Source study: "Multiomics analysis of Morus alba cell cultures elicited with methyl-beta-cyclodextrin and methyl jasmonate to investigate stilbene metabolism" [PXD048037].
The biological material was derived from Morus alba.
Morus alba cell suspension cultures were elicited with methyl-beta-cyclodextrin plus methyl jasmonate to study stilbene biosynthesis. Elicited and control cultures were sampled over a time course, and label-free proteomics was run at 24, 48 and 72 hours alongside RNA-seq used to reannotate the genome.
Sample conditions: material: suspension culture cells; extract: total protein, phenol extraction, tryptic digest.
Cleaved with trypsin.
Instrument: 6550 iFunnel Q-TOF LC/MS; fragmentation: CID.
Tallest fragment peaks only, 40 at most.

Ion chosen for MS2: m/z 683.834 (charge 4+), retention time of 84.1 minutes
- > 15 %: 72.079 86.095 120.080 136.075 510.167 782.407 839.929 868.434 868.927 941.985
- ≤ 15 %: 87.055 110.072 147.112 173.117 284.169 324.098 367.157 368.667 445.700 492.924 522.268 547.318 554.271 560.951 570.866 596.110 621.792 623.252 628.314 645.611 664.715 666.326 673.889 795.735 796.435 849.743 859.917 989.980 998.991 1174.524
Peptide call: DAYC(cam)LLNFGDSITTDHISPAGSIHK, probability 90%
Modified residues: carbamidomethylation on C4 | Elemental formula: C119H182N32O40S | Calculated monoisotopic mass: 2731.2912 Da | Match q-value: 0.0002 | Neutral mass: 2731.307 Da
Marked peaks: 120.080 = immonium F; 136.075 = immonium Y; 86.095 = immonium L/I; 782.407 = y15 2+; 868.434 = y17 2+; 839.929 = y16 2+; 941.985 = y18 2+; 510.167 = b4; 666.326 = y19 3+; 796.435 = y8; 998.991 = y19 2+; 110.072 = immonium H; 147.112 = y1; 284.169 = y2; 87.055 = immonium N; 628.314 = y18 3+; 989.980 = y19-H2O 2+; 492.924 = y14 3+; 859.917 = y17-NH3 2+; 623.252 = b5